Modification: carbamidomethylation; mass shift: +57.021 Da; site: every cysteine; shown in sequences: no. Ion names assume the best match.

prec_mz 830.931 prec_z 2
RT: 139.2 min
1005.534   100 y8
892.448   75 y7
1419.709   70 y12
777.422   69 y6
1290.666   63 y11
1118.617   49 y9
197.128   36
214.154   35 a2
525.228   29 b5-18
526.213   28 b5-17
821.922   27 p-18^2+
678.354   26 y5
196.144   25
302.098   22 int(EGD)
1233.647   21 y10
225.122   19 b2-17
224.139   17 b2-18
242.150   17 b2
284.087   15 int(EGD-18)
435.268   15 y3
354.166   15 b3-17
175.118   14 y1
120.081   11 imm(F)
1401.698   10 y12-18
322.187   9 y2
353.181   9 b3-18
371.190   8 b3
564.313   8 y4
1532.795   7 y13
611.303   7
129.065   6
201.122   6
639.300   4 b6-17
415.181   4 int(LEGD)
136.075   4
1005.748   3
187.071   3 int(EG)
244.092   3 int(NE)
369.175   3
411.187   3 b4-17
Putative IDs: {"QLEGDILDVNEIFR": 0.99}
Modifications: none; Elemental formula: C73H117N19O25; Calculated monoisotopic mass: 1659.8468 Da; Observed mass: 1659.847 Da; Residues whose order the peaks leave open: none

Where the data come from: The origin of the sample is Mytilus edulis. Experimental condition: material: digestive gland mitochondria; extract: phosphoprotein enrichment; treatment: normoxic control. Protein digestion was performed with trypsin. For these measurements the instrument was Q Exactive.